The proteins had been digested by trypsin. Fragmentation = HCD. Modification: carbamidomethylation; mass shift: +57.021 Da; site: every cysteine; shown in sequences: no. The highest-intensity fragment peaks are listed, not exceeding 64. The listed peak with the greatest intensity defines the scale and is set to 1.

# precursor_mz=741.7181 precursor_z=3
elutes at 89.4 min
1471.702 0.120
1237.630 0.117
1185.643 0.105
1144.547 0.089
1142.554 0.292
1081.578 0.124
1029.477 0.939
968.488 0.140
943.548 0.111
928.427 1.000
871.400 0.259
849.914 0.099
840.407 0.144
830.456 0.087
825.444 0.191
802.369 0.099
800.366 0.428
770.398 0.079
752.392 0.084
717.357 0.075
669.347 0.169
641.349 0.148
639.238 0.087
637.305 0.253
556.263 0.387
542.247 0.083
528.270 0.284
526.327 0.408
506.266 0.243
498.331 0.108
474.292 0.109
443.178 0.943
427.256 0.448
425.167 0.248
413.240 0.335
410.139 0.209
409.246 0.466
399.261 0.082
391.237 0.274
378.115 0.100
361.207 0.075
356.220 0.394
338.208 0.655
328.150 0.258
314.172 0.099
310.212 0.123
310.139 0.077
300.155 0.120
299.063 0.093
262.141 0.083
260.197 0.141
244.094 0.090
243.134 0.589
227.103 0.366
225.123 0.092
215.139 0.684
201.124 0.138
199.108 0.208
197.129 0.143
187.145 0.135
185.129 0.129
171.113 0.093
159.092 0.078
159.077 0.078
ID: ELLAVPETDLLTGAYMDMLK (confidence 99%)
Formula: C99H163N21O32S2
Mass error: +5.0 ppm
Share of listed intensity explained: 78%
Backbone bonds with an ion: 15 of 19
Stretches of unproven order: E1-L2, P6-E7, T8-D9, L19-K20
Ions assigned: 928.43 [y8] | 443.18 [PETD internal] | 1029.48 [y9] | 215.14 [a2] | 338.21 [b3-H2O] | 243.13 [b2] | 409.25 [b4-H2O] | 427.26 [b4] | 800.37 [y6] | 526.33 [b5] | 356.22 [b3] | 556.26 [PETDL internal] | 227.10 [PE internal] | 1142.55 [y10] | 391.24 [y3] | 871.40 [y7] | 328.15 [PET internal] | 637.31 [y5] | 506.27 [y4] | 410.14 [YMD internal] | 199.11 [PE-CO internal] | 669.35 [PETDLL internal] | 840.41 [y15-H2O^2+] | 197.13 [VP internal] | 260.20 [y2] | 968.49 [b9] | 185.13 [LA internal] | 1081.58 [b10] | 1471.70 [y13] | 1237.63 [y11-H2O] | 498.33 [a5] | 378.12 [MDM internal] | 171.11 [AV internal] | 225.12 [b2-H2O] | 399.26 [a4] | 159.08 [TG internal] | 310.14 [PET-H2O internal]